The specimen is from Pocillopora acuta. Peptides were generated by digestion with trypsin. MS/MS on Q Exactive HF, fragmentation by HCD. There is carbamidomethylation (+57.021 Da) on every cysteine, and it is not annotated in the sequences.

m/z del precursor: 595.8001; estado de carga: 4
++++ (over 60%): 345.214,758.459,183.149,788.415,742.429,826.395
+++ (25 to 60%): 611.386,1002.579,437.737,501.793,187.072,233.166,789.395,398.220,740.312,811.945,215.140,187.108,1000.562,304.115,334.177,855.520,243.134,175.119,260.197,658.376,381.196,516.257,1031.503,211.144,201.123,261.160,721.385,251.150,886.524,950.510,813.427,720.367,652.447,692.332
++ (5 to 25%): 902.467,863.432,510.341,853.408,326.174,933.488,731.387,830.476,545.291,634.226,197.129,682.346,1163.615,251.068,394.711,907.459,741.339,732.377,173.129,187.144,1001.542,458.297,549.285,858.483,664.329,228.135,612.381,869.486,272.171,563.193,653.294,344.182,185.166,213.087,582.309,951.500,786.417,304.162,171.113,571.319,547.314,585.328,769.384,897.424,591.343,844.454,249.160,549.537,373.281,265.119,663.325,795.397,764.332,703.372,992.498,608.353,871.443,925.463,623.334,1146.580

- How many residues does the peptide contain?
  It contains 20 residues.

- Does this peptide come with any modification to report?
  No.

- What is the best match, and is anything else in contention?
  DAPIDKDGYLEYNQFTHILK (confident, 99%)

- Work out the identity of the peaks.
  187.072: b2
187.144: y3²⁺
260.197: y2
373.281: y3
510.341: y4
549.285: y18⁴⁺
549.537: y18⁴⁺ iso1
582.309: y9²⁺
611.386: y5
703.372: y11²⁺
758.459: y6
813.427: y13²⁺
869.486: y7-NH3
886.524: y7
992.498: y16²⁺
1000.562: y8
1146.580: y9-NH3
1163.615: y9
Probably mixed in: SVFLFHIPTK/2 at m/z 594.84, with b2 187.108, b3 334.177, y3 345.214, y4 458.297, b6 731.387, y6 742.429, y8 1002.579